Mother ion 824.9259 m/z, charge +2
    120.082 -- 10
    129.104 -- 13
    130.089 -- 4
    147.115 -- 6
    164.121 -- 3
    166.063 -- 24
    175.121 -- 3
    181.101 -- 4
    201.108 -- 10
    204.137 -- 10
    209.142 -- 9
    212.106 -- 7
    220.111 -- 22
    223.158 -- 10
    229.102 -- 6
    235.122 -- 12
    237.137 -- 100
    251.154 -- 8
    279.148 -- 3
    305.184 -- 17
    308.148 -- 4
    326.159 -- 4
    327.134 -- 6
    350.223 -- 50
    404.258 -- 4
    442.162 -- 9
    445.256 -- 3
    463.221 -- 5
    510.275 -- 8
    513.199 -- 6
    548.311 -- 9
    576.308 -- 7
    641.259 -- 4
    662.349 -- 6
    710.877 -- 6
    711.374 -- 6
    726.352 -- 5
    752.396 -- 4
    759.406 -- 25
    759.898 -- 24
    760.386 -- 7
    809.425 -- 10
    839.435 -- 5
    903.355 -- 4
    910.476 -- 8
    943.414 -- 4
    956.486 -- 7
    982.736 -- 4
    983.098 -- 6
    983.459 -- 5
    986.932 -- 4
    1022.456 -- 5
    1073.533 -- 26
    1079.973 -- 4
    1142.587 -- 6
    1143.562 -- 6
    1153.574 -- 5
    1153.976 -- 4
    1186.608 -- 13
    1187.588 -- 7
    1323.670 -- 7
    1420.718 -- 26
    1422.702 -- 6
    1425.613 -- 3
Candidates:
1. MPPHIYAITDTAYR	0.99
Modified residues: none
Formula: C75H113N19O21S
Protein's organism: Homo sapiens
Measured neutral mass: 1647.837 Da
Termini: one end was not made by the enzyme
Order not shown by the fragments: T9-D10, T11-Y13
Peak identities: [(1420.718, "y12+"), (1073.533, "y9+"), (759.406, "y13++"), (1186.608, "y10+"), (201.108, "a2+"), (548.311, "a5+"), (510.275, "y4+"), (910.476, "y8+"), (1323.670, "y11+"), (576.308, "b5+"), (711.374, "y12++ M+1"), (229.102, "b2+"), (662.349, "y11++"), (710.877, "y12++"), (463.221, "b4+"), (726.352, "y6+"), (839.435, "y7+"), (308.148, "b3-H2O+"), (326.159, "b3+"), (175.121, "y1+")]

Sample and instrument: The sample comes from Homo sapiens. Sample details: strain: HK-2; material: cells; treatment: sodium oxalate. Enzymatic digestion was performed using trypsin. MS/MS on Q Exactive, fragmentation by HCD.